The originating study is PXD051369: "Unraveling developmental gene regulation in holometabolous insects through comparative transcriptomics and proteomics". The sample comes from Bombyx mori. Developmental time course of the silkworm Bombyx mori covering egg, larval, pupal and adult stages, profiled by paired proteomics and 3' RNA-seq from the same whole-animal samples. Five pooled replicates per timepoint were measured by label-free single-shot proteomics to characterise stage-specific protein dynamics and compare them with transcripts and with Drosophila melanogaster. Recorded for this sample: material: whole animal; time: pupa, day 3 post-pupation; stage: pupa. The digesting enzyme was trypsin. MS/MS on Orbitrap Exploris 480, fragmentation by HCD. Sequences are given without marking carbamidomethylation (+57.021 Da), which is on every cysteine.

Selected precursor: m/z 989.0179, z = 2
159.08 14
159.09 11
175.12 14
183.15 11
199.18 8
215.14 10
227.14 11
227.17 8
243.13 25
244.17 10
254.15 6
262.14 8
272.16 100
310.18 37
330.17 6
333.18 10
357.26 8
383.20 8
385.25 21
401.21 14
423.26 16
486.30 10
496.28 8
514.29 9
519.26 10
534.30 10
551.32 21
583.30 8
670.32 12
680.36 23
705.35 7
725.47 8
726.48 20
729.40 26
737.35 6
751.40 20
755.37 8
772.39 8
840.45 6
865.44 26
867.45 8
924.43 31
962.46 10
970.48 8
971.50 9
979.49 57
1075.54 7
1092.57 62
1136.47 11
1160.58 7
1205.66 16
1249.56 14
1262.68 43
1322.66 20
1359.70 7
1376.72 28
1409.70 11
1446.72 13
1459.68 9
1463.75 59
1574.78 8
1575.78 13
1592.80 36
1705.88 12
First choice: TGILESNGLLNNAEQLYK (99%)
Modified residues: none
Mass error: -0.1 ppm
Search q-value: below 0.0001
Protein match: Strictosidine synthase conserved region domain-containing protein (A0A8R2APC6)
Taxon: Bombyx mori
Order taken from the database: T1-G2, Y17-K18
Peaks accounted for:
159.08	b2
199.18	internal IL-CO
215.14	internal LE-CO
227.17	internal IL
243.13	internal LE
244.17	a3
254.15	b3-H2O
272.16	b3
310.18	y2
330.17	internal LES
385.25	b4
423.26	y3
496.28	b5-H2O
514.29	b5
534.30	y4-NH3
551.32	y4
680.36	y5
751.40	y6
755.37	b8-NH3
772.39	b8
865.44	y7
962.46	y8-NH3
979.49	y8
1075.54	y9-NH3
1092.57	y9
1205.66	y10
1262.68	y11
1359.70	y12-NH3
1376.72	y12
1409.70	b14-NH3
1446.72	y13-NH3
1463.75	y13
1574.78	y14-H2O
1575.78	y14-NH3
1592.80	y14
1705.88	y15
Looks chimeric with: DEGGPISPMHDIPLWADK (2+), giving y2 262.14, y3 333.18, y4 519.26, y6 729.40, b11 1136.47, b12 1249.56, y11 1322.66